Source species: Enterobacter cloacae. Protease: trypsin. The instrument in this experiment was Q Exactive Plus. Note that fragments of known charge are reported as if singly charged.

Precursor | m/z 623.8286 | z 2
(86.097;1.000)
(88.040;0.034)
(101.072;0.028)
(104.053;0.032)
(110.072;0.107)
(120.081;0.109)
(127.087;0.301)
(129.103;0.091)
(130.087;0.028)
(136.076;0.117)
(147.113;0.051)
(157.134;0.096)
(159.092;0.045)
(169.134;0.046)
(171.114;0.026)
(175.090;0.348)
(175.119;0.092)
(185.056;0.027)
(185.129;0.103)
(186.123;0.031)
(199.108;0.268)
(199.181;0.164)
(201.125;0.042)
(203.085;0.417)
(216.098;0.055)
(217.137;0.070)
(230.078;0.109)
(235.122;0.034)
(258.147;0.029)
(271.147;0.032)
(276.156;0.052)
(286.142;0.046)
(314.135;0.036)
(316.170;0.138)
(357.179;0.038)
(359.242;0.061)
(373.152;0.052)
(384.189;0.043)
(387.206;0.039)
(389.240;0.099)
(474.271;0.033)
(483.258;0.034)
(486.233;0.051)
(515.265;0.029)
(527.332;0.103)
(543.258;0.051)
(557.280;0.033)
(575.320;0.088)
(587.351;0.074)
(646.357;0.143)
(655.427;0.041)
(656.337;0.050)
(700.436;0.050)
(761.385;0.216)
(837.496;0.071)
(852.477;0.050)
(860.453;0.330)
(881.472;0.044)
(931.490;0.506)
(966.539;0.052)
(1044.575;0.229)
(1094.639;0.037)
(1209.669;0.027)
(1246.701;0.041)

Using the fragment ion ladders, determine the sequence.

Since the precursor at m/z 623.8286 has charge 2+, its neutral mass is 1245.643 Da.

In the y series, reading runs from the C-terminus and begins at water plus a proton (19.018):
y1 147.113: +128.095 = K
y2 276.156: +129.043 = E
y3 389.240: +113.084 = L/I
y4 575.320: +186.080 = W
y5 646.357: +71.037 = A
y6 761.385: +115.028 = D
y7 860.453: +99.068 = V
y8 931.490: +71.037 = A
y9 1044.575: +113.085 = L/I
Beyond the last y ion, up to the whole peptide (MH+): 202.07 = a gap (could be A + M, or D + S, in either order)

For the b series, read from the N-terminus and start from a proton (1.007):
b2 203.085: +202.078 = a gap (could be A + M, or D + S, or T + T, in either order)
b3 316.170: +113.085 = L/I
b4 387.206: +71.036 = A

From these steps alone: [gap 202.078]LAVDAWLEK. Any L could be I.

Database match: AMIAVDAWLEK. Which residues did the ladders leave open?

The gap of 202.078 is AM, calculated 202.078.
Its calculated mass is 1245.643 Da, and the precursor gives 1245.643.

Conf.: 99%
Ion assignments: 86.10 (imm. L/I) | 88.04 (imm. D) | 104.05 (imm. M) | 129.10 (y1-H2O+) | 130.09 (y1-NH3+) | 147.11 (y1+) | 157.13 (internal-IA-CO) | 159.09 (imm. W) | 171.11 (internal-AV) | 175.09 (a2+) | 185.13 (internal-IA) | 203.09 (b2+) | 258.15 (y2-H2O+) | 276.16 (y2+) | 286.14 (internal-AVD) | 316.17 (b3+) | 357.18 (internal-AVDA) | 373.15 (internal-DAW) | 387.21 (b4+) | 389.24 (y3+) | 486.23 (internal-DAWL) | 575.32 (y4+) | 646.36 (y5+) | 761.39 (y6+) | 860.45 (y7+) | 931.49 (y8+) | 1044.58 (y9+)